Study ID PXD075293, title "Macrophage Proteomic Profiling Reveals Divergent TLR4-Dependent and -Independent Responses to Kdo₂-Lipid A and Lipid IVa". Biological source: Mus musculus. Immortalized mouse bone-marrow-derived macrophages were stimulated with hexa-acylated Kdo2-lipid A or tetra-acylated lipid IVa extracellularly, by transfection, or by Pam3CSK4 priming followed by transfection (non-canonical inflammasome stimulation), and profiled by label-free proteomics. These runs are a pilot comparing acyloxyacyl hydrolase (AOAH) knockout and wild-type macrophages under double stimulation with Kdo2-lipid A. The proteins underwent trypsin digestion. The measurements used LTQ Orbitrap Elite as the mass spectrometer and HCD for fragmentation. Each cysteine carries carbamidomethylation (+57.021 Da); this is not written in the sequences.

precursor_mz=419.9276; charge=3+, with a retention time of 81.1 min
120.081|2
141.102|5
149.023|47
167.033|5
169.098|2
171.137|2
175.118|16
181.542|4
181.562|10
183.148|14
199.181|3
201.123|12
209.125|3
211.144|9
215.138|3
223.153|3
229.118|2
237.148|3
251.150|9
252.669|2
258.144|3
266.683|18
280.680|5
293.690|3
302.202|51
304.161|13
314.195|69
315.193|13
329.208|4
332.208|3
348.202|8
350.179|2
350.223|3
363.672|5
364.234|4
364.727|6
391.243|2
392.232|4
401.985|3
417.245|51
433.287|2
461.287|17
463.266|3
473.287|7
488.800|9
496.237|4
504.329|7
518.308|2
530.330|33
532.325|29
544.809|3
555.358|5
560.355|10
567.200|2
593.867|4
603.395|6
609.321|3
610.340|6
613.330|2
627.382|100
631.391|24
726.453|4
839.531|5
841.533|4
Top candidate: APLHLVPLIER
Estimated confidence: firm
Next best: none in contention
Modifications: none; Formula: C59H100N16O14; Matched intensity: 64%; Backbone bonds with an ion: 10 of 10; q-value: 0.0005; Neutral mass: 1256.761 Da
Peaks accounted for: 141.102 is a2 | 169.098 is b2 | 175.118 is y1 | 183.148 is int. PL-CO | 209.125 is y3++ | 211.144 is int. PL | 223.153 is int. LH-CO | 251.150 is int. LH | 304.161 is y2 | 314.195 is y5++ | 348.202 is int. PLH | 364.234 is int. LHL | 364.727 is b7++ | 417.245 is y3 | 461.287 is int. PLHL | 488.800 is y8++ | 504.329 is a5 | 530.330 is y4 | 532.325 is b5 | 560.355 is int. PLHLV | 593.867 is y10++ | 603.395 is a6 | 627.382 is y5 | 631.391 is b6 | 726.453 is y6 | 839.531 is y7 | 841.533 is b8